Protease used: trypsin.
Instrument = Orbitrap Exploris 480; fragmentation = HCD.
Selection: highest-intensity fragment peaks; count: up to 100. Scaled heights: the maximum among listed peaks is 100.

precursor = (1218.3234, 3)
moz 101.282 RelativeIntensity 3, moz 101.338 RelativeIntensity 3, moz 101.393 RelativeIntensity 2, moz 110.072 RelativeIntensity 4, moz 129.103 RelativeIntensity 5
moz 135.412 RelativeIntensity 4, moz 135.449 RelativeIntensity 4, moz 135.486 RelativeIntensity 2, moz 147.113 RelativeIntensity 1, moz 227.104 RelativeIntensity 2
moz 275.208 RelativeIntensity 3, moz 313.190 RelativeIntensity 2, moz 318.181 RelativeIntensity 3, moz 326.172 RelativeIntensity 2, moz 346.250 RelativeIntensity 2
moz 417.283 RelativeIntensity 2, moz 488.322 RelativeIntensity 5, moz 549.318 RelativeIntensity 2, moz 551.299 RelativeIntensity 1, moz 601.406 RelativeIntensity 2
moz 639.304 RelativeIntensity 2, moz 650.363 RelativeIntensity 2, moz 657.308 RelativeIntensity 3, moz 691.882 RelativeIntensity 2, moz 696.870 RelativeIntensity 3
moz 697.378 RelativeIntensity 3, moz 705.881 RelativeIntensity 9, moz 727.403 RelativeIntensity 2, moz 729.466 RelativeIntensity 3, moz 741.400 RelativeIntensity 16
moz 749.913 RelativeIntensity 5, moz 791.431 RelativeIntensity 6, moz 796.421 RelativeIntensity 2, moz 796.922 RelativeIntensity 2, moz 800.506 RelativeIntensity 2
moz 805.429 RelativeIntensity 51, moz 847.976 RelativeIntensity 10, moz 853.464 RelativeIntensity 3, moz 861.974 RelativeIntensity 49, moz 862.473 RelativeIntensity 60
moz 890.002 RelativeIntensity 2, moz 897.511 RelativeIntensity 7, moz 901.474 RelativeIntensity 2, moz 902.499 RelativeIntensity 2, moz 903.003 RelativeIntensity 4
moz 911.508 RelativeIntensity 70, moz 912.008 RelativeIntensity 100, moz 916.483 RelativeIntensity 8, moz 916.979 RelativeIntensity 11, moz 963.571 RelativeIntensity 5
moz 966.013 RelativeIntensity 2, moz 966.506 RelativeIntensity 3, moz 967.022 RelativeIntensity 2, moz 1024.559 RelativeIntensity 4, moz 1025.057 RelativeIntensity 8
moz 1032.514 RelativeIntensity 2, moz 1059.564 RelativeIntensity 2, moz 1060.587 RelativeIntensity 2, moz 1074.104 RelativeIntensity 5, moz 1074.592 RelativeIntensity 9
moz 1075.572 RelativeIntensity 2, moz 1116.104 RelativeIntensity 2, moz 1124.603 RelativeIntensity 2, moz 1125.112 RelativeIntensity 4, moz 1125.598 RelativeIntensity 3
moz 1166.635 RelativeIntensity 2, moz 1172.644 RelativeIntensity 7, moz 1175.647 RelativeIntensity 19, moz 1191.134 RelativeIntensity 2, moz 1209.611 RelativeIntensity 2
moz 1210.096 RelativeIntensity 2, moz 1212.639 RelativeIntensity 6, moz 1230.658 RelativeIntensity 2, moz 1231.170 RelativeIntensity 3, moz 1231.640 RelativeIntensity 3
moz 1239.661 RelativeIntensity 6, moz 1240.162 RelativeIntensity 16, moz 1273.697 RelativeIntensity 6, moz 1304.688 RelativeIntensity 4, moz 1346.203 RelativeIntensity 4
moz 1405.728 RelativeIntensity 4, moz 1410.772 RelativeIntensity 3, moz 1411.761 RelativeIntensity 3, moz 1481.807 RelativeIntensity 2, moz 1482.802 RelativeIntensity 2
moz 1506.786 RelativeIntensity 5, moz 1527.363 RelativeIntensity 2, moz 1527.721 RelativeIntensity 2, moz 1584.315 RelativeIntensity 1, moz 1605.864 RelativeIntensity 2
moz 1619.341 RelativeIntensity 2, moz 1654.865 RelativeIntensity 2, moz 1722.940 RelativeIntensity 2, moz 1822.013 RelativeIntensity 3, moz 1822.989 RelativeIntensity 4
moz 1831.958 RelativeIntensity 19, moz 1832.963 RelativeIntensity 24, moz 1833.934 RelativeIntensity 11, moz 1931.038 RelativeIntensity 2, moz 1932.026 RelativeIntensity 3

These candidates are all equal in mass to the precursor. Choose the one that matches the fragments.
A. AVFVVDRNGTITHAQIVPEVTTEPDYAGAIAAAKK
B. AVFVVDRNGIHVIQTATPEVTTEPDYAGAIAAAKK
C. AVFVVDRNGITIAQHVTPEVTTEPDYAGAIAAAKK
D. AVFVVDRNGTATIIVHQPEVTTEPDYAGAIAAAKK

A

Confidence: 99%
Identified fragments: 110.072 -> H immonium, 129.103 -> y1-H2O, 147.113 -> y1, 227.104 -> internal PE, 275.208 -> y2, 313.190 -> internal AQI, 318.181 -> b3, 326.172 -> internal VPE, 346.250 -> y3, 417.283 -> y4, 488.322 -> y5, 601.406 -> y6, 657.308 -> internal PEVTTE, 696.870 -> b13-H2O^2, 697.378 -> b13-NH3^2, 705.881 -> b13^2, 729.466 -> y8, 741.400 -> b14^2, 796.421 -> b15-H2O^2, 796.922 -> b15-NH3^2, 800.506 -> y9, 805.429 -> b15^2, 853.464 -> b16-NH3^2, 861.974 -> b16^2, 862.473 -> b16^2+i, 902.499 -> b17-H2O^2, 903.003 -> b17-NH3^2, 911.508 -> b17^2, 912.008 -> b17^2+i, 916.483 -> y18^2, 916.979 -> y18^2+i, 963.571 -> y10, 966.013 -> y19^2, 1024.559 -> b19^2, 1025.057 -> b19^2+i, 1059.564 -> b10, 1060.587 -> y11-H2O, 1074.104 -> b20^2, 1116.104 -> b21-NH3^2, 1124.603 -> b21^2, 1125.112 -> b21^2+i, 1166.635 -> b22-NH3^2, 1172.644 -> b11, 1175.647 -> y12, 1212.639 -> prec-NH3^3, 1230.658 -> b23-H2O^2, 1231.170 -> b23-H2O^2+i, 1239.661 -> b23^2, 1240.162 -> b23^2+i, 1273.697 -> b12, 1304.688 -> y13, 1405.728 -> y14, 1410.772 -> b13, 1481.807 -> b14, 1482.802 -> b14+i, 1506.786 -> y15, 1605.864 -> y16, 1722.940 -> b16, 1822.013 -> b17, 1831.958 -> y18, 1832.963 -> y18+i, 1931.038 -> y19, 1932.026 -> y19+i